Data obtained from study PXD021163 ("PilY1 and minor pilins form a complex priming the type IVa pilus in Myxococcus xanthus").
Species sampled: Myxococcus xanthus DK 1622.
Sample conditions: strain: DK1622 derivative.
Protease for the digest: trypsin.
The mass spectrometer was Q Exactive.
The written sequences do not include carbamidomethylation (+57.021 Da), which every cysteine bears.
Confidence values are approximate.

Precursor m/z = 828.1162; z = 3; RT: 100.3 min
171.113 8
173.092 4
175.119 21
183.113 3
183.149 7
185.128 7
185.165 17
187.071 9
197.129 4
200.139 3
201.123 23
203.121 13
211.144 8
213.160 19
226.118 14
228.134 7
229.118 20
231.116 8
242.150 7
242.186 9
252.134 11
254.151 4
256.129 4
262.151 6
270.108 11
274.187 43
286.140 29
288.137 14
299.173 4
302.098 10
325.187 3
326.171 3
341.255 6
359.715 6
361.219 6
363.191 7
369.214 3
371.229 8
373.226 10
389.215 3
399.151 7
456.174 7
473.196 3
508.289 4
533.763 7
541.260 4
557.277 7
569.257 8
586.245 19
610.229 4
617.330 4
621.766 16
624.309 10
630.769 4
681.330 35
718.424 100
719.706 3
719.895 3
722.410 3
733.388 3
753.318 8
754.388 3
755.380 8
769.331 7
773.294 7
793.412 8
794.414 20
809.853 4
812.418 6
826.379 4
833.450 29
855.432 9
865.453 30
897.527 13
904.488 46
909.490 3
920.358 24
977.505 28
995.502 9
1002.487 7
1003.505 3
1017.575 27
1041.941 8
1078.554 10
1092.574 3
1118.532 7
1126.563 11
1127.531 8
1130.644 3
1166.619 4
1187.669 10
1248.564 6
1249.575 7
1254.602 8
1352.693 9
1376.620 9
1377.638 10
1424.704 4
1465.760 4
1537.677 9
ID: LKVPSALGMPGDEGLLADPLFVSR
Confidence in the match: 99%
Next best: nothing close
Theoretical neutral mass: 2481.3301 Da | Precursor mass error: -1.4 ppm | Intensity explained: 36% | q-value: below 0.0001 | Protein match: RDD domain protein (MXAN_2467, Q1D9I6) | Stretches of unproven order: L1-K2, P4-M9, P10-D12, P19-L20
Peak identities: y1 at 175.119, b4-NH3++ at 211.144, internal-ALG at 242.150, b2 at 242.186, internal-PSA at 256.129, y2 at 262.151, internal-PGD at 270.108, internal-GDE at 302.098, internal-DPL at 326.171, b3 at 341.255, y6++ at 359.715, y3 at 361.219, internal-PSAL at 369.214, internal-PGDE at 399.151, internal-PGDEG at 456.174, y4 at 508.289, internal-PSALGM at 557.277, internal-PGDEGL at 569.257, y6 at 718.424, b15++ at 733.388, y15++ at 793.412, y7 at 833.450, b9 at 897.527, y8 at 904.488, y9 at 1017.575, y10 at 1130.644, b12 at 1166.619, y11 at 1187.669, b14 at 1352.693, b15 at 1465.760
Probably co-isolated: VEGIGEDMLCGAMDFTHLDDVR [z=3] - b2 at 229.118, y2 at 274.187, b3 at 286.140, y3 at 389.215, y6 at 754.388, y7 at 855.432, y10 at 1248.564, y12 at 1376.620